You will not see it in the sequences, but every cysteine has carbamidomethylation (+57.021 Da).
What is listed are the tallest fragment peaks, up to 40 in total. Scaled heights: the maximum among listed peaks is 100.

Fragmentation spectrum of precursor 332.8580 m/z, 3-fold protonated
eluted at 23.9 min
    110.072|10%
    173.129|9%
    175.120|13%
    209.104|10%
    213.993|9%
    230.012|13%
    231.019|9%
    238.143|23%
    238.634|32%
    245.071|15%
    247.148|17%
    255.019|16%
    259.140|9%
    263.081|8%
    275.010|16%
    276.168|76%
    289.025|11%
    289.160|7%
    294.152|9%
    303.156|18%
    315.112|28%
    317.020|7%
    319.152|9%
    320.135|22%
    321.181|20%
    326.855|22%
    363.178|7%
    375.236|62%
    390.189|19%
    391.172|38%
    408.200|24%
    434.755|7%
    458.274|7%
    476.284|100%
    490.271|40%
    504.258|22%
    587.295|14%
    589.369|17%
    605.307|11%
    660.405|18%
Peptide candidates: {"QAHAITVTR": "high"}
Elemental formula: C42H73N15O13 | Share of listed intensity explained: 62% | Bonds covered: 7 of 8 | Species: Homo sapiens | Observed mass: 995.552 Da | Residues the ladder does not order: A2-H3
Annotation: y1 = 175.120, y2 = 276.168, y3 = 375.236, y4 = 476.284, y5 = 589.369, y6 = 660.405, y8^2+ = 434.755, b4 = 408.200, y2-NH3 = 259.140, y4-H2O = 458.274, b3-H2O = 319.152, b3-NH3 = 320.135, b4-H2O = 390.189, b4-NH3 = 391.172, b5-NH3 = 504.258, b6-NH3 = 605.307, b6-NH3^2+ = 303.156, parent-H2O^3+ = 326.855, AH internal = 209.104, Imm-H = 110.072

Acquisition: Sampled organism(s): Homo sapiens. Which fragmentation method? HCD.